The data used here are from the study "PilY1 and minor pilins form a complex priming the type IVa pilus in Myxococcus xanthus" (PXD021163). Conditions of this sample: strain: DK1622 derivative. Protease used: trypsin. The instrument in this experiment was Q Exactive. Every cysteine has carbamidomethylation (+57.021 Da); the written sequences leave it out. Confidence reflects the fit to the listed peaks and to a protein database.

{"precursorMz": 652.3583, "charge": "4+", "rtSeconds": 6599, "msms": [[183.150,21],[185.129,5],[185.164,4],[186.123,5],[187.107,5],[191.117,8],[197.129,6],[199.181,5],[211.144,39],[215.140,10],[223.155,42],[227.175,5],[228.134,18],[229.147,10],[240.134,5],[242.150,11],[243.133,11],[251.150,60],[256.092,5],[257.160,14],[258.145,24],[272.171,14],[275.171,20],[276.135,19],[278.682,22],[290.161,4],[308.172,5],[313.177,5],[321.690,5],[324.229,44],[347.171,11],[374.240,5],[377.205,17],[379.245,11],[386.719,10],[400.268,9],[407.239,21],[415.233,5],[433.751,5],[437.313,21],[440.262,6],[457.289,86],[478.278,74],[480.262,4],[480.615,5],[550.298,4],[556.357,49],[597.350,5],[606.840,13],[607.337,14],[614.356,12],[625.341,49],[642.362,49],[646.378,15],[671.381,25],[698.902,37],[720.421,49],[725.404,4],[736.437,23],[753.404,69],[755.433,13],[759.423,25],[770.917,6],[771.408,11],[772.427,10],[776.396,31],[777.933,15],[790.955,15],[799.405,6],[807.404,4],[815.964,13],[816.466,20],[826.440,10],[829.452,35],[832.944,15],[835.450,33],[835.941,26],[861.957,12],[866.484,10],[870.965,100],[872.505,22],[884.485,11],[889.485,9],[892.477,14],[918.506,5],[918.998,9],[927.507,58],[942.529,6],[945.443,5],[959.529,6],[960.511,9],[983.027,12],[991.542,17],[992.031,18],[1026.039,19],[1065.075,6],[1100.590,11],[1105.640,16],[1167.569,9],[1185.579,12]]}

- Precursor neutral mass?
  From (m/z − 1.00728) × 4 we get 2605.404 Da.

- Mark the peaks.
  272.171	y2+ +PR
400.268	y3+ +K
457.289	y4+ +G
229.147	y4++
556.357	y5+ +V
278.682	y5++
186.123	y5+++
671.381	y6+ +D
772.427	y7+ +T
386.719	y7++
258.145	y7+++
829.452	y8+ +G
415.233	y8++
942.529	y9+ +L
720.421	y13++
480.615	y13+++
777.933	y14++ +D
835.450	y15++ +D
870.965	y16++ +A
927.507	y17++ +I
991.542	y18++ +Q
1065.075	y19++ +F
1100.590	y20++ +A
251.150	b2+ +HL
308.172	b3+ +G
407.239	b4+ +V
478.278	b5+ +A
625.341	b6+ +F
313.177	b6++
753.404	b7+ +Q
377.205	b7++
866.484	b8+ +I
433.751	b8++
1167.569	b11+ +ADD
776.396	b14++ +IRD
832.944	b15++ +I
889.485	b16++ +L
1026.039	b19++ +GTD
440.262	y4-NH3+
826.440	y15-H2O++
861.957	y16-H2O++
918.506	y17-H2O++
918.998	y17-NH3++
983.027	y18-NH3++
290.161	b3-H2O+
607.337	b6-H2O+
223.155	a2+
379.245	a4+
597.350	a6+
725.404	a7+
185.129	int. IA
199.181	int. IL-CO
227.175	int. IL
228.134	int. GVA
242.150	int. QI
276.135	int. FQ
347.171	int. AFQ

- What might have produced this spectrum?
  {"HLGVAFQIADDIRDILGTDVGKPR": "almost certain, 99%"}

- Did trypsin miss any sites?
  The missed-cleavage count is 1, with no cut after R13.

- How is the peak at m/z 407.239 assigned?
  The peak at m/z 407.239 is b4+: the first 4 residues (HLGV), charge 1+.

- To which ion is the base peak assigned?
  mz=870.965; ion=y16++; description=the last 16 residues (ADDIRDILGTDVGKPR), charge 2+

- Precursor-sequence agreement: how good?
  The theoretical m/z is 652.3567, which gives an error of +2.5 ppm.